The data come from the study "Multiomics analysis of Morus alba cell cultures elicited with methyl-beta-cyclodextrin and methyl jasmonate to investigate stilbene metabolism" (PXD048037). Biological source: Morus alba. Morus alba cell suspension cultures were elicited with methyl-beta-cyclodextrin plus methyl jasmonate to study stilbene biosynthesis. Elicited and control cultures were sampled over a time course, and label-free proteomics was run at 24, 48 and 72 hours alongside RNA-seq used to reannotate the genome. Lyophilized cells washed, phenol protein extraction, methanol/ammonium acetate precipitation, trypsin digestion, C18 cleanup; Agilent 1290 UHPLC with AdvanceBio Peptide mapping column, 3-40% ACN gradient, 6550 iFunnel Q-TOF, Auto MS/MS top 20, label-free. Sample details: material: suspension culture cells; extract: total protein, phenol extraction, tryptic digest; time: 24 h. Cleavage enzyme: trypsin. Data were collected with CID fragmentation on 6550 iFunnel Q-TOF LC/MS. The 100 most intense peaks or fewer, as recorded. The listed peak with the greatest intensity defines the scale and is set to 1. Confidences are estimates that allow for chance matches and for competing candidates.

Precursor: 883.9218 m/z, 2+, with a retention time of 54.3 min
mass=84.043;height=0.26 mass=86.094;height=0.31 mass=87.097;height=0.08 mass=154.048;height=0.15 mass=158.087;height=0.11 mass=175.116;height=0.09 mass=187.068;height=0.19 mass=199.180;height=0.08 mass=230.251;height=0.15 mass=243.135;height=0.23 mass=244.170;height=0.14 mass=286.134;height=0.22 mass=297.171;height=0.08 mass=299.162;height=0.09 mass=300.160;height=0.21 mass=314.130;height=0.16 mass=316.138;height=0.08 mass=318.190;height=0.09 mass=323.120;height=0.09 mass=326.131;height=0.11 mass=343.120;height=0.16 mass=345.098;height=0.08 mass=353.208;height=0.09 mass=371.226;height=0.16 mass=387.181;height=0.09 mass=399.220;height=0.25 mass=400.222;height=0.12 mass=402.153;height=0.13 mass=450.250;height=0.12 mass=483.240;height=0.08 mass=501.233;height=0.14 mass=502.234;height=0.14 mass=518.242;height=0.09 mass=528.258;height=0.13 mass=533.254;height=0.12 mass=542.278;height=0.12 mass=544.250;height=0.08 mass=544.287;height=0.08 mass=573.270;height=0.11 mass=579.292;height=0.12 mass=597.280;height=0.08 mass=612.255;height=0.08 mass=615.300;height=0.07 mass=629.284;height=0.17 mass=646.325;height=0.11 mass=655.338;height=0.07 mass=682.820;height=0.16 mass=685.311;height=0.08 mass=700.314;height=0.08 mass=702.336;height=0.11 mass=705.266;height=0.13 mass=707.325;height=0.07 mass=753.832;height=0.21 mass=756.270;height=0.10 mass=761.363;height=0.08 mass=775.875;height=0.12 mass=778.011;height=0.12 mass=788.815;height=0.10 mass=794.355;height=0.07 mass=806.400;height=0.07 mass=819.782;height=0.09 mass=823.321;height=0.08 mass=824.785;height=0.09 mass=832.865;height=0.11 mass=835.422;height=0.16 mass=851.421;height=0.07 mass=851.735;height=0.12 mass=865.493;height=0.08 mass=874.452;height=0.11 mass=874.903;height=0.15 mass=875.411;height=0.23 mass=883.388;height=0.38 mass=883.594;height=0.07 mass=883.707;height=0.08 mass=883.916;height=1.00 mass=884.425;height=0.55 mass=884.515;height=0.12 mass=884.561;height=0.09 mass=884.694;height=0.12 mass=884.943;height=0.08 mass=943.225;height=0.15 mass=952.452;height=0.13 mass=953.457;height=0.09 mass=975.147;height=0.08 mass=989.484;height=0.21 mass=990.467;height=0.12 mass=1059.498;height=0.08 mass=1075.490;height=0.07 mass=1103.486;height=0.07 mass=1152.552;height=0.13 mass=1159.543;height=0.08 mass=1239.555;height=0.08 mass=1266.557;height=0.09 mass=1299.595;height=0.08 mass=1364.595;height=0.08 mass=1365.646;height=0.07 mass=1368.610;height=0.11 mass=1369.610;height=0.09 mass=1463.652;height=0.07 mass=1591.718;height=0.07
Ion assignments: 533.254 y4, 761.363 y6 +DI, 874.452 y7 +I, 989.484 y8 +D, 1152.552 y9 +Y, 1239.555 y10 +S, 1368.610 y11 +E, 243.135 b2 +LE, 300.160 b3 +G, 399.220 b4 +V, 528.258 b5 +E, 615.300 b6 +S, 387.181 y3-NH3, 597.280 b6-H2O, 1103.486 b10-H2O, 371.226 a4, 874.903 p-H2O(2+), 875.411 p-NH3(2+), 883.916 p(2+), 86.094 Imm-L/I, 87.097 Imm-L/I isotope, 400.222 b4 isotope, 884.425 p(2+) isotope, 1369.610 y11 isotope
Leading candidate: LEGVESYDIDIEQQ(+0.98)K
Conf.: 80%
Alternatives: LEGVESYDIDIEQ(+0.98)QK [15%]
From protein: Copper transport protein ATOX1 (L484_018316, W9QGD7)
Location: 27-41